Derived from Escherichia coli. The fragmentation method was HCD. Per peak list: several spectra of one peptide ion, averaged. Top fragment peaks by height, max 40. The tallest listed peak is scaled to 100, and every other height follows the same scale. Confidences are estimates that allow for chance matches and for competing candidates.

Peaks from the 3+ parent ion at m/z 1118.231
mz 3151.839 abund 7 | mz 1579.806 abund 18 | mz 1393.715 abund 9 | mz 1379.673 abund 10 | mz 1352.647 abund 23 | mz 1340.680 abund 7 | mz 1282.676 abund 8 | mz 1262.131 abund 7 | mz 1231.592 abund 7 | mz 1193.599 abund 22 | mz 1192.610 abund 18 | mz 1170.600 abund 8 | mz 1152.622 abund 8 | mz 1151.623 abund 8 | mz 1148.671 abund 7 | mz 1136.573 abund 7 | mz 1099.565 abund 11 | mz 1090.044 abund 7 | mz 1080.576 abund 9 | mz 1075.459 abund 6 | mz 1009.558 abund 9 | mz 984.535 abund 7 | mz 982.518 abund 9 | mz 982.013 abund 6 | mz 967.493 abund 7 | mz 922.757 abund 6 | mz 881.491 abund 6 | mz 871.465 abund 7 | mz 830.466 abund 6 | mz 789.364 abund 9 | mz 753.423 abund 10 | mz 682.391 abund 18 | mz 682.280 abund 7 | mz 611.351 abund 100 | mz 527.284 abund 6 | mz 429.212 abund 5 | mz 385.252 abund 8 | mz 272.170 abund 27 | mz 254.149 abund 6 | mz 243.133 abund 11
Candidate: (+100.02)-LWTGMTPPLLSSFEIDALEAAQQAAPELPR
Confidence in the match: 90%
Mods: succinylation on the N-terminus
Calculated mass: 3351.6697 Da
Matched intensity: 59%
Backbone bonds with an ion: 11 of 29
Stretches of unproven order: L1-I15, D16-A17, L18-E19, P26-E27, P29-R30
Matched peaks: [(243.133, "EI internal"), (272.170, "y2"), (385.252, "y3"), (611.351, "y5"), (682.391, "y6"), (753.423, "y7"), (881.491, "y8"), (1009.558, "y9"), (1080.576, "y10"), (1151.623, "y11"), (1152.622, "y11+i"), (1192.610, "b10-H2O"), (1193.599, "b10-H2O+i"), (1393.715, "y13"), (1579.806, "y15")]